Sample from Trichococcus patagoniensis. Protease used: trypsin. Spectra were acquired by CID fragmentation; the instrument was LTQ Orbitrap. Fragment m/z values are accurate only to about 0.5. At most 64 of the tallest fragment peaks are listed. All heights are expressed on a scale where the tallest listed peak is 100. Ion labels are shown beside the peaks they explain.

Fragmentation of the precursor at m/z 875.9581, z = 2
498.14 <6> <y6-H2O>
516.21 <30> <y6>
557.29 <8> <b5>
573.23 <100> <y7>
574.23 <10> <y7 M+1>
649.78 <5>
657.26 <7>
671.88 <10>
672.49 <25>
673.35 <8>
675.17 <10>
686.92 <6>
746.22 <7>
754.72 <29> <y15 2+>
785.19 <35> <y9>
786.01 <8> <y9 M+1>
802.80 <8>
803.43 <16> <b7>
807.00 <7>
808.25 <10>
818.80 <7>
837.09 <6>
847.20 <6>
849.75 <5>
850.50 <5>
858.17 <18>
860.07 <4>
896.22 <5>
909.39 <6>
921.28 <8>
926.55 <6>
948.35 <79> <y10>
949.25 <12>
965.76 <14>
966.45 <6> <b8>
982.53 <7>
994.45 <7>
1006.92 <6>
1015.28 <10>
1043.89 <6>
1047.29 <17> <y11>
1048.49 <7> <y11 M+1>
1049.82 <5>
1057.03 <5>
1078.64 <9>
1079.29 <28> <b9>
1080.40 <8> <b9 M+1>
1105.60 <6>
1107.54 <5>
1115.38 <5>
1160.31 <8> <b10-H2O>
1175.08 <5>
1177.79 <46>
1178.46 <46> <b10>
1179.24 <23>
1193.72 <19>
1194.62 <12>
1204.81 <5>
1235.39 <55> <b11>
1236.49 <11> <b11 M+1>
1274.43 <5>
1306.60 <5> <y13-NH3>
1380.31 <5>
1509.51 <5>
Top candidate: IEQGEFVYIVGPSGAGK (high, 99%)
Elemental formula: C80H123N19O25
Monoisotopic mass: 1749.8938 Da
Mass error: +4.5 ppm
Matched intensity: 56%
Bonds covered: 8 of 16
Source protein: Cell division ATP-binding protein FtsE (ftsE, A0A2T5IMJ0)
Protein's organism: Trichococcus patagoniensis
Order not fixed by the main ion series: I1-E2, Q3-E5, P12-K17